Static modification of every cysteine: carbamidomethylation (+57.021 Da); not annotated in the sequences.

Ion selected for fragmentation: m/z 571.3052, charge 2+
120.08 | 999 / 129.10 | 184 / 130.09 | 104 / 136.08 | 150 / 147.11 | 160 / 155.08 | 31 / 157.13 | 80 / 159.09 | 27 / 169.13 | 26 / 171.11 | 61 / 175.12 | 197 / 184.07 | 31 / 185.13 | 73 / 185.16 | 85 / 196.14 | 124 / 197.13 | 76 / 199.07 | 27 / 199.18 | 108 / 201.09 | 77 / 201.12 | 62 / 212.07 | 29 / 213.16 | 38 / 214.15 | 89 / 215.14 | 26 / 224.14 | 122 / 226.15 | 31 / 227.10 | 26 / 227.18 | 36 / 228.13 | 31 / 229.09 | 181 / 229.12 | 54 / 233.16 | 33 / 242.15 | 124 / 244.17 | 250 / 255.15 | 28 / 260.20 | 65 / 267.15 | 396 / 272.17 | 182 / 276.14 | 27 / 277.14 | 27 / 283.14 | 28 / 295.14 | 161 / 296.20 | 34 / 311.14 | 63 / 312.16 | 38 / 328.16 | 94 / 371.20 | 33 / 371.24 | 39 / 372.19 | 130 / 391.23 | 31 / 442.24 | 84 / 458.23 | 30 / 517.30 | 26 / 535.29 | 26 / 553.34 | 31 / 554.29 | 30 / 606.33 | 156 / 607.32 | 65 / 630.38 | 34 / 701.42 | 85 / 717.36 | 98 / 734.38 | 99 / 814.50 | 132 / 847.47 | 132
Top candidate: FFLQAGSFPK
Estimated confidence: 99%
Formula: C57H80N12O13
Precursor mass error: -0.8 ppm
Backbone bonds with an ion: 7 of 9
Stretches of unproven order: G6-S7
Identified fragments:
147.11	y1
244.17	y2
391.23	y3
535.29	y5
606.33	y6
734.38	y7
847.47	y8
295.14	b2
607.32	b5
129.10	y1-18
130.09	y1-17
226.15	y2-18
717.36	y7-17
277.14	b2-18
267.15	a2
214.15	LQ-28 internal
242.15	LQ internal
120.08	imm F

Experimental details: Digested with trypsin. Fragmentation by HCD; spectra measured on Q Exactive Plus.